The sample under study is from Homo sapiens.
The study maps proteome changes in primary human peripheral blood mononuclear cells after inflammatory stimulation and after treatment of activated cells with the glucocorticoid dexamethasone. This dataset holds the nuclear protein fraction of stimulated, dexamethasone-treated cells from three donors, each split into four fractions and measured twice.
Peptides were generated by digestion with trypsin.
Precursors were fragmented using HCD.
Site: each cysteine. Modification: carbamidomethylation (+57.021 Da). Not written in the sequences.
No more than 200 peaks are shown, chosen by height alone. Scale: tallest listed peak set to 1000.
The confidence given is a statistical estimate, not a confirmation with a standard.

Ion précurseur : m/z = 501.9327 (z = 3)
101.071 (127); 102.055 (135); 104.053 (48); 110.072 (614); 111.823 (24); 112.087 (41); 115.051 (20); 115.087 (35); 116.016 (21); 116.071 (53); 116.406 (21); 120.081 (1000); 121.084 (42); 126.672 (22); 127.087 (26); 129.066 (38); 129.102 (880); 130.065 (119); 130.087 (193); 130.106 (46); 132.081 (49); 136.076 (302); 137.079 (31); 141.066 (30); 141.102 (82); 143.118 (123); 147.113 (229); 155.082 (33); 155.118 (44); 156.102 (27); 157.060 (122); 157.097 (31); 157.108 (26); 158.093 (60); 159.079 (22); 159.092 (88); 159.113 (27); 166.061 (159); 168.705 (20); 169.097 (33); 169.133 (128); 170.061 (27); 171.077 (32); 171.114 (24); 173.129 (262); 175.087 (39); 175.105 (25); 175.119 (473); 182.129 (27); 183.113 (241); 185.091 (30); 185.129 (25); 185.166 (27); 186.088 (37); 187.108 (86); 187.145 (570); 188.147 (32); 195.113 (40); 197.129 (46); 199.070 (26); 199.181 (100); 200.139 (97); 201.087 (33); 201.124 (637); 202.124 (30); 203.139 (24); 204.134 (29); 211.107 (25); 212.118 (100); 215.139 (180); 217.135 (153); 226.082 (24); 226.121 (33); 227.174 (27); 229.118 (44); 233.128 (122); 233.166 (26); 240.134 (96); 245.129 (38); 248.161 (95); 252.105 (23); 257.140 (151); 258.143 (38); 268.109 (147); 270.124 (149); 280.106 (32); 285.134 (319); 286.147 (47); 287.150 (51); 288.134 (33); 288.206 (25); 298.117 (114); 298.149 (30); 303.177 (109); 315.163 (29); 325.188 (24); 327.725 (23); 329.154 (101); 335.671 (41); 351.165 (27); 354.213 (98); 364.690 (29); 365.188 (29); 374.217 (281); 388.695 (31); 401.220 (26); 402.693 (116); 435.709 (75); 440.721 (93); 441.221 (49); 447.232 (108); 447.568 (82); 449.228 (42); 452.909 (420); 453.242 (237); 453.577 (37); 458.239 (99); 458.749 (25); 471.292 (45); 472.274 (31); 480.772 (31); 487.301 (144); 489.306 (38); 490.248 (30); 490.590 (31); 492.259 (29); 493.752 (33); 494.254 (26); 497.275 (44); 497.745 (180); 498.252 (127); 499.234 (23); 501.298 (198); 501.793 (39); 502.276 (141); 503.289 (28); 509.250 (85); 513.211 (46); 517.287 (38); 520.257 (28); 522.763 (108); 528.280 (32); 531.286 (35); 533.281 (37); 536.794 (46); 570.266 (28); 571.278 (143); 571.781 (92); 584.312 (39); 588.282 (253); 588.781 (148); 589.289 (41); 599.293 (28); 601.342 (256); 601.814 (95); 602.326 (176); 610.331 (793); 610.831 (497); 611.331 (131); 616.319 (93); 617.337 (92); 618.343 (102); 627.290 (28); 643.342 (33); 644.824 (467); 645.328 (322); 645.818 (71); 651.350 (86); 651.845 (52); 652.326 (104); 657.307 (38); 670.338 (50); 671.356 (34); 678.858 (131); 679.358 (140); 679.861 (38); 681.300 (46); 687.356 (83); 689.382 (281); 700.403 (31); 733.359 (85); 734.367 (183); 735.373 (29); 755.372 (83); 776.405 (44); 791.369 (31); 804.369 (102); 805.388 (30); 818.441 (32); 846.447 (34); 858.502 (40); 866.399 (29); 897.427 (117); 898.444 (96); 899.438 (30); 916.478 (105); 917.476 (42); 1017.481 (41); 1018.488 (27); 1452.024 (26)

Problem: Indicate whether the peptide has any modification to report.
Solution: No reportable modification.

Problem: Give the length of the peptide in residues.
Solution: A total of 12 residues.

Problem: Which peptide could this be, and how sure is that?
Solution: FHFRSEVNLAQR (very high, 99%)

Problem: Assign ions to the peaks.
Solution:
y_1: 175.119
y_2: 303.177
y_3: 374.217
y_4: 487.301
y_5: 601.342
y_6: 700.403
y_8: 916.478
y_8++: 458.749
y_9++: 536.794
y_10++: 610.331
y_11++: 678.858
y_11+++: 452.909
b_2: 285.134
b_6: 804.369
b_6++: 402.693
b_8: 1017.481
b_8++: 509.250
y_1-H2O: 157.108
y_1-NH3: 158.093
y_2-NH3: 286.147
y_5-NH3: 584.312
y_9-NH3++: 528.280
y_10-NH3++: 601.814
y_11-NH3++: 670.338
b_4-NH3: 571.278
a_2: 257.140
Imm-Q: 101.071
Imm-E: 102.055
Imm-H: 110.072
Imm-R-NH3: 112.087
Imm-F: 120.081
Imm-F isotope: 121.084
a_2 isotope: 258.143
y_11+++ isotope: 453.242
y_11+++ 2nd isotope: 453.577
y_10++ isotope: 610.831
y_10++ 2nd isotope: 611.331
y_11++ isotope: 679.358
y_11++ 2nd isotope: 679.861
y_8 isotope: 917.476
b_8 isotope: 1018.488